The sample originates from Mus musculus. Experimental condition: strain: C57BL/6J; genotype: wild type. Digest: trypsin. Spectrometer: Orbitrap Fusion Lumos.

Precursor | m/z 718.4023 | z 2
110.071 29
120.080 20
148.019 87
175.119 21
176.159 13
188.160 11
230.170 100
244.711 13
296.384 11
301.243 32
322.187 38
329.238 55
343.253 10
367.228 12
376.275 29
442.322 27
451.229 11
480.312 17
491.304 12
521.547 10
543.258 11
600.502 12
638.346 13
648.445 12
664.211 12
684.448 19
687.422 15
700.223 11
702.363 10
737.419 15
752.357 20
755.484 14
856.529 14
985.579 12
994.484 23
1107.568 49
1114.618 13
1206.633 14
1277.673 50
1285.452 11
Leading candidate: (tmt)-VILEATEEFR
Assignment confidence: 0.99
PTMs: a TMT 6/10/11-plex tag on the N-terminus
Calculated mass: 1434.7921 Da
Precursor error: -1.5 ppm
Matched intensity: 52%
Bonds covered: 8 of 9
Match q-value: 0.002
Species: Mus musculus
Neutral mass: 1434.790 Da
Peptide ends: one end was not made by the enzyme
Order not shown by the fragments: L3-E4
Fragment ions:
* 120.080 = imm F
* 175.119 = y1
* 230.170 = intact tag
* 301.243 = a1
* 322.187 = y2
* 329.238 = b1
* 442.322 = b2
* 451.229 = y3
* 684.448 = b4
* 752.357 = y6
* 755.484 = b5
* 856.529 = b6
* 985.579 = b7
* 994.484 = y8
* 1107.568 = y9
* 1114.618 = b8